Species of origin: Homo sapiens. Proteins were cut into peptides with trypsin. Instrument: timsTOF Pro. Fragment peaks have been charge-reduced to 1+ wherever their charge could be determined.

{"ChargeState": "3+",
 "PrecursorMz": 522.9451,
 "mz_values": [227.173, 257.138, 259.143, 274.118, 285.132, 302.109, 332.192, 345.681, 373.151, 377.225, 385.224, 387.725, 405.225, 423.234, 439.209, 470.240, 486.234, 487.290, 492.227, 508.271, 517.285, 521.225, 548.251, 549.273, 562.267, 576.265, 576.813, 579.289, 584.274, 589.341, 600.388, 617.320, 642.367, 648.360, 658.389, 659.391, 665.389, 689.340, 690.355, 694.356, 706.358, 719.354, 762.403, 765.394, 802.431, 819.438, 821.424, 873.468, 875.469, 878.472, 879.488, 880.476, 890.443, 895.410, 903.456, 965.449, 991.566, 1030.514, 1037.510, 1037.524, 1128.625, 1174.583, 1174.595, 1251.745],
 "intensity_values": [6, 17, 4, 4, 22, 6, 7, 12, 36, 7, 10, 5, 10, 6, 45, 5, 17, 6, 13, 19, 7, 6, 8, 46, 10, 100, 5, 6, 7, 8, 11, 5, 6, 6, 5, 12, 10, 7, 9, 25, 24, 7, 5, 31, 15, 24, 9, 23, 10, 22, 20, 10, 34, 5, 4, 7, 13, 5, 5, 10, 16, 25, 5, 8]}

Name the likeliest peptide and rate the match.
HFPGHLLAWDFVK (very strong, 99%)

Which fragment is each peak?
508.271,y4
694.356,y5
765.394,y6
878.472,y7
991.566,y8
1128.625,y9
285.132,b2
439.209,b4
576.265,b5
689.340,b6
802.431,b7
873.468,b8
1174.583,b10
257.138,a2
227.173,internal LL
373.151,internal AWD
405.225,internal PGHL
486.234,internal LAWD
548.251,internal WDFV
589.341,internal PGHLLA

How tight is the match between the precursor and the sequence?
Theoretical m/z = 522.9454, thus error = -0.5 ppm.